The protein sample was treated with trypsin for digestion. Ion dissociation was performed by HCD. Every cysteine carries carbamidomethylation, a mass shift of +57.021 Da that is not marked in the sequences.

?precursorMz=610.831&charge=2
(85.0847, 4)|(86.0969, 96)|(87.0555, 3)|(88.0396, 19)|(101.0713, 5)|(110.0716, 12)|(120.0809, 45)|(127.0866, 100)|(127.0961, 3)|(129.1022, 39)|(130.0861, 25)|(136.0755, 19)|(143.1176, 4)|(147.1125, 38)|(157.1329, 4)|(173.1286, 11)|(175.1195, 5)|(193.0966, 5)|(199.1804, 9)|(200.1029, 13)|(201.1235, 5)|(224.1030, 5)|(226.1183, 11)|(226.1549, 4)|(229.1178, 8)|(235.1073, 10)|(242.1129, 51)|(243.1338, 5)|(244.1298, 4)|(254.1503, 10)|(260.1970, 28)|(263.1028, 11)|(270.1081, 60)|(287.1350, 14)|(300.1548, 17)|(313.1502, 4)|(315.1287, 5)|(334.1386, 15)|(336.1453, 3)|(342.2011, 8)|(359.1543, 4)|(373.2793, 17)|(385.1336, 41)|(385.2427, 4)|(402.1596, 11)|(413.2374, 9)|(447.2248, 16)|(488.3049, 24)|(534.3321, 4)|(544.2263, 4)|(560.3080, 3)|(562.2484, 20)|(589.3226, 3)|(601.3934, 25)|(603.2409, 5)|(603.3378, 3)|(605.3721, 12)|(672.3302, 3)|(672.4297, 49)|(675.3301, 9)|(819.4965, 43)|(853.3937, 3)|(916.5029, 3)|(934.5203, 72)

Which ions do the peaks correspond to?
147.1125 = y1+, 260.1970 = y2+, 373.2793 = y3+, 488.3049 = y4+, 601.3934 = y5+, 672.4297 = y6+, 819.4965 = y7+, 934.5203 = y8+, 287.1350 = b2+, 402.1596 = b3+, 129.1022 = y1-H2O+, 130.0861 = y1-NH3+, 916.5029 = y8-H2O+, 270.1081 = b2-NH3+, 385.1336 = b3-NH3+, 603.2409 = b5-NH3+, 201.1235 = int ID-CO, 229.1178 = int ID, 235.1073 = int DF-CO, 244.1298 = int KD, 263.1028 = int DF, 300.1548 = int AID, 334.1386 = int DFA, 342.2011 = int IDI, 413.2374 = int AIDI, 447.2248 = int DFAI, 86.0969 = imm. L/I, 88.0396 = imm. D, 120.0809 = imm. F

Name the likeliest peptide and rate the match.
(carb)-DKDFAIDIIK (confidence 0.95); DK(carb)DFAIDIIK (confidence 0.05)
The site of the modification is ambiguous.

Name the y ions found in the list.
y1, y2, y3, y4, y5, y6, y7 and y8.

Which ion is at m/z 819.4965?
The peak at m/z 819.4965 is assigned to y7+, which represents the last 7 residues (FAIDIIK), charge 1+.

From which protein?
Inorganic pyrophosphatase (PPA1, Q15181), residues 212 to 221.

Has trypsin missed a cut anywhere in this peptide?
The sequence shows 1: after K2.